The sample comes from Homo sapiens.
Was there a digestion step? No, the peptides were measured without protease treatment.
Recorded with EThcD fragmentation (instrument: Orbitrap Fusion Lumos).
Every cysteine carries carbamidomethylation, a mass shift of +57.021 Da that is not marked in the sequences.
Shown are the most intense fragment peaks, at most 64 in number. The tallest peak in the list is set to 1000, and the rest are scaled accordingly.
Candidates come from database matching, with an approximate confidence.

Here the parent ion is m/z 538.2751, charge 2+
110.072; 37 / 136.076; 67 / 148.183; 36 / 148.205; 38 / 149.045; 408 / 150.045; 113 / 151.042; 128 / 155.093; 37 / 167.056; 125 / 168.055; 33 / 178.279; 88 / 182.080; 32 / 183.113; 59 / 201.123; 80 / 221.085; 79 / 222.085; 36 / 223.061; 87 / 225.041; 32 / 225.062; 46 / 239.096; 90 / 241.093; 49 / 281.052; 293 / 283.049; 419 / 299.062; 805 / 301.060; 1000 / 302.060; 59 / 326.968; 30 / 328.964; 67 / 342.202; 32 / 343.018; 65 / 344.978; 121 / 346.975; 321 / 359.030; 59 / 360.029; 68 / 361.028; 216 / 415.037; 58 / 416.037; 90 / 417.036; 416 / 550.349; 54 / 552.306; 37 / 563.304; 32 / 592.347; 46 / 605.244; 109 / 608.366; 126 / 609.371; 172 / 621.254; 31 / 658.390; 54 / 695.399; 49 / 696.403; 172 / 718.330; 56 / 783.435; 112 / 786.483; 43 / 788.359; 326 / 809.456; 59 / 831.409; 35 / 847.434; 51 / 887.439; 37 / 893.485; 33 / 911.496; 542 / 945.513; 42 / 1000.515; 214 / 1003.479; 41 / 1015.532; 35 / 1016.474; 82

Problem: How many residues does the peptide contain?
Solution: Its length is 9 residues.

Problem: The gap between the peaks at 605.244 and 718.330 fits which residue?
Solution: gap=113.086; residue=leucine or isoleucine (L/I); residue mass=113.084

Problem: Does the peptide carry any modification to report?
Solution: No modifications to list.

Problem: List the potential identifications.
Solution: EVLIHSSQY (confident)

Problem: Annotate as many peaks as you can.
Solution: Imm-H = 110.072, Imm-Y = 136.076, y1 = 182.080, a2 = 201.123, b3 = 342.202, b5 = 592.347, z5 = 605.244, c5-H = 608.366, c5 = 609.371, y5 = 621.254, c6-H = 695.399, c6 = 696.403, z6 = 718.330, c7 = 783.435, z7 = 831.409, y7 = 847.434, c8 = 911.496

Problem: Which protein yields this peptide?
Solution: Leucine--tRNA ligase, cytoplasmic (LARS1, Q9P2J5), residues 893 to 901.

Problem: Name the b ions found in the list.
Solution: b3 and b5.

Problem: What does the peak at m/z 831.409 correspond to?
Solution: You are looking at z7 at m/z 831.409, which corresponds to the last 7 residues (LIHSSQY), charge 1+.